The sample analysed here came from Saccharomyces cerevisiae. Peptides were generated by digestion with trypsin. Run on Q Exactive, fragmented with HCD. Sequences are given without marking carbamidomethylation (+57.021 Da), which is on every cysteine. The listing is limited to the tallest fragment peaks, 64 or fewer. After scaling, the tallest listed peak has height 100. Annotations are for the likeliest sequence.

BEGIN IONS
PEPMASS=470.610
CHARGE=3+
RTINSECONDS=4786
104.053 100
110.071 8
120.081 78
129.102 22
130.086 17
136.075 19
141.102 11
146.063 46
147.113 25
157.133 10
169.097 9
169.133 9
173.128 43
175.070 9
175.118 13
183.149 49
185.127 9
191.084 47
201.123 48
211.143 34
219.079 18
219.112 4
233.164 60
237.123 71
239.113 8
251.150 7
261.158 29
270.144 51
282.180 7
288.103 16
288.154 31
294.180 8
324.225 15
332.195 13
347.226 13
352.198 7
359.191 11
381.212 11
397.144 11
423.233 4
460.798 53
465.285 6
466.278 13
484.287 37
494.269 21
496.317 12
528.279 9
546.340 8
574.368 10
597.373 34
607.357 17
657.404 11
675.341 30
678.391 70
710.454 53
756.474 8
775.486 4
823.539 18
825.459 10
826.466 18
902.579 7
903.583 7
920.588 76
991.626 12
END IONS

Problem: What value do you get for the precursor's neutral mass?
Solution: Take the m/z, subtract 1.00728, multiply what remains by 3, and you get 1408.808 Da.

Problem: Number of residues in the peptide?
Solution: Residue count: 13.

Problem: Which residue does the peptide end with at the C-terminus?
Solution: K = lysine.

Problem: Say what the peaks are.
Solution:
147.11: y1 +K
347.23: y3 +TV
484.29: y4 +H
597.37: y5 +L
710.45: y6 +I
823.54: y7 +I
920.59: y8 +P
460.80: y8^2
991.63: y9 +A
496.32: y9^2
219.08: b2 +MS
129.10: y1-H2O
130.09: y1-NH3
466.28: y4-H2O
902.58: y8-H2O
288.10: b3-H2O
191.08: a2
270.14: SSL-H2O internal
282.18: LAP internal
288.15: SSL internal
324.23: PII internal
352.20: LHT internal
359.19: SSLA internal
574.37: PIILH internal
104.05: immonium M
110.07: immonium H
903.58: y8-H2O M+1

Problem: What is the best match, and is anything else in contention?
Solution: MSSLAPIILHTVK
Estimated confidence: 99%

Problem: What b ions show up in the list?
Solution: b2.

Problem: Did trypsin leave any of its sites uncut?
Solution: None present.

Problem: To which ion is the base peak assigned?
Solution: m/z 104.053 corresponds to immonium M, i.e. the immonium ion of methionine.